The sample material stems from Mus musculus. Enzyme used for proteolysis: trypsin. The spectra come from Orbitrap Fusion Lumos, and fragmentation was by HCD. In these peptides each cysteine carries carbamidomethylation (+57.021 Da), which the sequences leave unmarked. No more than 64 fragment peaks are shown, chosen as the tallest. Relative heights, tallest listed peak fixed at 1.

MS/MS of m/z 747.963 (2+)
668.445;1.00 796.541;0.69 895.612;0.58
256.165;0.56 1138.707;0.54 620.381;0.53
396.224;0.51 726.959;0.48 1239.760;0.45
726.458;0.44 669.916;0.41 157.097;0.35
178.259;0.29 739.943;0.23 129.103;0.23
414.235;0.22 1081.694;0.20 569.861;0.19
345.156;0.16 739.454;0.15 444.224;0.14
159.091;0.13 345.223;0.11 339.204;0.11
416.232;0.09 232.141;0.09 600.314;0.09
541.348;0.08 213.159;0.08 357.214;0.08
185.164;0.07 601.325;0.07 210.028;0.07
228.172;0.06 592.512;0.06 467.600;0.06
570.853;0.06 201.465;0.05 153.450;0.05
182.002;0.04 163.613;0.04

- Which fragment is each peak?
  232.141 = y2 +GR | 345.223 = y3 +I | 668.445 = y6 +PII | 796.541 = y7 +K | 895.612 = y8 +V | 1081.694 = y9 +W | 541.348 = y9^2 | 1138.707 = y10 +G | 569.861 = y10^2 | 1239.760 = y11 +T | 620.381 = y11^2 | 669.916 = y12^2 +V | 157.097 = b1 +(+43.01)-L | 256.165 = b2 +V | 357.214 = b3 +T | 414.235 = b4 +G | 600.314 = b5 +W | 339.204 = b3-H2O | 396.224 = b4-H2O | 129.103 = a1 | 228.172 = a2 | 739.454 = p-NH3^2 | 345.156 = int. TGW | 444.224 = int. VTGW | 159.091 = Imm-W

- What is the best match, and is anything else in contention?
  1. (+43.01)-LVTGWVKPIIIGR 90%

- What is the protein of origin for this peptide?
  Isocitrate dehydrogenase [NADP] cytoplasmic (Idh1, O88844), residues 120 to 132.

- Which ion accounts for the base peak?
  At m/z 668.445 the ion is y6, which denotes the last 6 residues (PIIIGR), charge 1+.

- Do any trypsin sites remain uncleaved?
  No missed cleavages.

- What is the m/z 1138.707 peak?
  m/z 1138.707 is assigned as y10, that is, the last 10 residues (GWVKPIIIGR), charge 1+.